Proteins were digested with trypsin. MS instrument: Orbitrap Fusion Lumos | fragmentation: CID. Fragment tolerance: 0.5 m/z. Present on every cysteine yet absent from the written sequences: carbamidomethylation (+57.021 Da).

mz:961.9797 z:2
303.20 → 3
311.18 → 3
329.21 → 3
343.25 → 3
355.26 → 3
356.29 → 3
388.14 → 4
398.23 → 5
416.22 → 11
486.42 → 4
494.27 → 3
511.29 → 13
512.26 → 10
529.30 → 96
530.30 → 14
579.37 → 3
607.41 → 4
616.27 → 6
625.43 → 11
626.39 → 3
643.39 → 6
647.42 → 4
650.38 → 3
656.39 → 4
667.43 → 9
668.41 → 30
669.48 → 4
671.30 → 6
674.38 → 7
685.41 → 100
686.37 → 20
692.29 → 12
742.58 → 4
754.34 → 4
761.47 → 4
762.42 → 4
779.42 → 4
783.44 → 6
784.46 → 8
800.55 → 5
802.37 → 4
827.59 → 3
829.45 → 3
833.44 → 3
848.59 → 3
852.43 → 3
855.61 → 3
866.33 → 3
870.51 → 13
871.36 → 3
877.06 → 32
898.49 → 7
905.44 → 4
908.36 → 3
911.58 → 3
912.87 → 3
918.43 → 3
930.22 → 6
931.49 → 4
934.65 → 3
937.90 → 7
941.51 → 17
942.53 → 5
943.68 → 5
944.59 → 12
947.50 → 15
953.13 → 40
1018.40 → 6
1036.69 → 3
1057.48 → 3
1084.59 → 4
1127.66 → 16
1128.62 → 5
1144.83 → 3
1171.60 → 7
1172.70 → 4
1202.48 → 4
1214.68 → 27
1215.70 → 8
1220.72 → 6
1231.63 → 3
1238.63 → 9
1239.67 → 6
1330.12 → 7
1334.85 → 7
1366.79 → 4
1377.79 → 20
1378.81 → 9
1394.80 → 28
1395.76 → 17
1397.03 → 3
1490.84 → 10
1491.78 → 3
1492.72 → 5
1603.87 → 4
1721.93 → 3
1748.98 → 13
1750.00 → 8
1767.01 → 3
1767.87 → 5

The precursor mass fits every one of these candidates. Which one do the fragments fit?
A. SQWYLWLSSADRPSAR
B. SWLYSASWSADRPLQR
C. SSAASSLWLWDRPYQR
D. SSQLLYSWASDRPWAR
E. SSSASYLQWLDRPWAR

SSQLLYSWASDRPWAR, listed as D. b and y ions matched to peaks: 4 for A, 12 for B, 3 for C, 17 for D and 9 for E.

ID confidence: 99%
Peak assignments:
685.41	y5
529.30	y4 or b5
953.13	precursor-H2O++
668.41	y5-NH3
1394.80	b12 or y11
1214.68	y10-NH3
686.37	y5 isotope
1377.79	b12-NH3 or y11-NH3
941.51	y8-NH3
1127.66	y9-NH3
947.50	b8-H2O
511.29	b5-H2O or y4-H2O
1748.98	y14
870.51	y7-NH3
692.29	b6
416.22	b4
1490.84	y12-NH3
1238.63	b11
667.43	y5-H2O
1215.70	y10-NH3 isotope
1750.00	y14 isotope
674.38	b6-H2O
1239.67	b11 isotope
783.44	y6-NH3
942.53	y8-NH3 isotope
1128.62	y9-NH3 isotope
398.23	b4-H2O
800.55	y6
669.48	y5-NH3 isotope
1603.87	y13-NH3
761.47	b7-H2O
779.42	b7
1231.63	y10
1491.78	b13
871.36	y7-NH3 isotope
1036.69	b9
303.20	b3